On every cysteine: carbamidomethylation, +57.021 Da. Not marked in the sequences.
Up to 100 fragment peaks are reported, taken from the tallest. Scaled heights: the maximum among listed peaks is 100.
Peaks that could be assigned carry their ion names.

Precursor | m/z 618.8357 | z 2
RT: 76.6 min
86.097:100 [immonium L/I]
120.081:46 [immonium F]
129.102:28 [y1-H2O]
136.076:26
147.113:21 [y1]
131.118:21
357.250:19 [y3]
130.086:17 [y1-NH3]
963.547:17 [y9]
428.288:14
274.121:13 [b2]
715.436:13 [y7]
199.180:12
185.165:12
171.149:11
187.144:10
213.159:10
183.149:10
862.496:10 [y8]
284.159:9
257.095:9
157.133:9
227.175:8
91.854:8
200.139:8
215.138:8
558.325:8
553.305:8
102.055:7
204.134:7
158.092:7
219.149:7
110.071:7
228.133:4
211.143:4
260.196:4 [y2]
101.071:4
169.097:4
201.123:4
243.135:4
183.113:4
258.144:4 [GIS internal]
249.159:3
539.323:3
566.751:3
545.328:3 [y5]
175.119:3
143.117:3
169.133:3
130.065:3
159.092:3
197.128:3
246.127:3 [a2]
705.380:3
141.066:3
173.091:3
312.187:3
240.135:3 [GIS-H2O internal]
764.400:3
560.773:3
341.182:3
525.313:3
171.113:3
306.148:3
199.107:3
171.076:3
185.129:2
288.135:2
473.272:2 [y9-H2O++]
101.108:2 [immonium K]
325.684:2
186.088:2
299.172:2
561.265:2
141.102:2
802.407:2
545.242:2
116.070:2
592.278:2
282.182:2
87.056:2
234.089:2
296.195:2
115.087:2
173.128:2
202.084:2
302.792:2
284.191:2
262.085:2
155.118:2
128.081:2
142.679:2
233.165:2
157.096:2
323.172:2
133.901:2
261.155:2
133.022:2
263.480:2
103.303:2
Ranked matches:
- LCTFGISTPIK - 0.99
Monoisotopic mass: 1235.6584 Da; Precursor mass error: -1.3 ppm; Bonds covered: 7 of 10; Protein: YAP1-binding protein 1 (YBP1, P38315); Location: 278-288; Observed mass: 1235.657 Da

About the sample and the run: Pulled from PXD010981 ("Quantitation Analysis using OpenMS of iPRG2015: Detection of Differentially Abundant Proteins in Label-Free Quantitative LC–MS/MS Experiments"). Derived from Saccharomyces cerevisiae. Sample details: strain: S288c (ATCC 204508); material: tryptic digest of whole cells with spiked-in protein digests; spike-in mixture: sample 1. Proteolytic enzyme: trypsin. Instrument and fragmentation method: Q Exactive, HCD.